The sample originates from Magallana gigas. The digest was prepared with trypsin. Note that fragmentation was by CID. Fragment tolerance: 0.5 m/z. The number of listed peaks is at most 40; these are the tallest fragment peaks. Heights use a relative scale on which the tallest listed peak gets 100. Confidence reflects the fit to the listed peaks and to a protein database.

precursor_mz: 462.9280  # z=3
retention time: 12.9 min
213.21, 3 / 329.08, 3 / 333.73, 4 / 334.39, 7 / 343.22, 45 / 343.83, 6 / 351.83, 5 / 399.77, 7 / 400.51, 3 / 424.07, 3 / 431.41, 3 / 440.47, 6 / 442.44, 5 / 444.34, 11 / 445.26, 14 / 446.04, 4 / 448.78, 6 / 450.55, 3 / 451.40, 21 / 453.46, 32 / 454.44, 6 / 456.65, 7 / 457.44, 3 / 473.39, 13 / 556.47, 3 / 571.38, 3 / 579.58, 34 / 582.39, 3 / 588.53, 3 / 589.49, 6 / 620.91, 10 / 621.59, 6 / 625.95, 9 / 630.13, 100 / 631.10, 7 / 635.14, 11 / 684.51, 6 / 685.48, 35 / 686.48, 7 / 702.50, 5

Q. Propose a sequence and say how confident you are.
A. KTSGSKIPDNAIR
Confidence: near certain

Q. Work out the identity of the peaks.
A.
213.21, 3 b2-NH3 / 329.08, 3 ? / 333.73, 4 ? / 334.39, 7 ? / 343.22, 45 y6²⁺ / 343.83, 6 ? / 351.83, 5 ? / 399.77, 7 ? / 400.51, 3 ? / 424.07, 3 ? / 431.41, 3 ? / 440.47, 6 ? / 442.44, 5 ? / 444.34, 11 b5-NH3 / 445.26, 14 ? / 446.04, 4 ? / 448.78, 6 ? / 450.55, 3 ? / 451.40, 21 ? / 453.46, 32 ? / 454.44, 6 ? / 456.65, 7 ? / 457.44, 3 ? / 473.39, 13 y4 / 556.47, 3 ? / 571.38, 3 ? / 579.58, 34 y11²⁺ / 582.39, 3 ? / 588.53, 3 y5 / 589.49, 6 b6 / 620.91, 10 y12-H2O²⁺ / 621.59, 6 ? / 625.95, 9 ? / 630.13, 100 y12²⁺ / 631.10, 7 ? / 635.14, 11 ? / 684.51, 6 ? / 685.48, 35 y6 / 686.48, 7 y6+i / 702.50, 5 b7

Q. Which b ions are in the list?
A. b6 and b7.

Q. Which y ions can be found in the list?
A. y4, y5, y6, y11 and y12.

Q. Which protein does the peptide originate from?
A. DM9 domain-containing protein (A0A8W8MSK7), residues 16 to 28; number of other genes with the same peptide: 4.